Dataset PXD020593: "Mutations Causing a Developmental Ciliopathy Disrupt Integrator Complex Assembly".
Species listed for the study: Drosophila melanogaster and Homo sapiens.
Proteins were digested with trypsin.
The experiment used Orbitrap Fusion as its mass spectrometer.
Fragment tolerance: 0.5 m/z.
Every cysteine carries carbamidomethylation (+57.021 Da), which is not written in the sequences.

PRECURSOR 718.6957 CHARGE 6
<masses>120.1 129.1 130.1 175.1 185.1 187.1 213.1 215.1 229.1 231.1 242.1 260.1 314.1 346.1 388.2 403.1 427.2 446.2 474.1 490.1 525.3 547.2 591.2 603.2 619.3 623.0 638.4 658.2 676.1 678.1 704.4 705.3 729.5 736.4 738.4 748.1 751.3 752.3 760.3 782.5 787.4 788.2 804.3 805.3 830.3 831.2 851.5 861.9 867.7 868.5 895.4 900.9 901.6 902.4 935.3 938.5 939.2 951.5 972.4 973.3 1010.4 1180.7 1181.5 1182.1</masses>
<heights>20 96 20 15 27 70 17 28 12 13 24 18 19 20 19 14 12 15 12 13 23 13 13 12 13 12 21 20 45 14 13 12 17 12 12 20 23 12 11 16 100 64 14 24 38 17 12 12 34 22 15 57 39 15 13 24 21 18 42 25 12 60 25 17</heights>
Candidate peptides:
#1 DSKDTEESGDDDVTIVLKPGPQTEQQKENLCVLLHGALK, high, 99%
Modified residues: only the fixed ones | Molecular formula: C182H300N50O68S | Calculated mass: 4306.1275 Da | Precursor error: +0.7 ppm | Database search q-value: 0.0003 | Organism: Drosophila melanogaster | Stretches of unproven order: D1-D4, S8-V13, T14-I15, P19-E28, N29-L30, C31-V32, G36-A37, L38-K39
Identified fragments:
m/z 129.1: y1-18
m/z 175.1: a2
m/z 185.1: b2-18
m/z 242.1: y2-18
m/z 260.1: y2
m/z 314.1: b3-17 or y3-17
m/z 388.2: y4
m/z 403.1: b7^2
m/z 446.2: b4
m/z 525.3: y5
m/z 547.2: b5
m/z 619.3: y11^2
m/z 638.4: y6
m/z 658.2: b6-18
m/z 676.1: b6
m/z 748.1: y13^2 or b14^2
m/z 751.3: y7
m/z 752.3: y7 13C
m/z 787.4: y21^3 or b7-18
m/z 805.3: b7
m/z 830.3: y22^3
m/z 867.7: y23^3
m/z 900.9: y24^3
m/z 938.5: y25^3 or b26^3
m/z 972.4: y26^3
m/z 1010.4: y9
m/z 1180.7: y21^2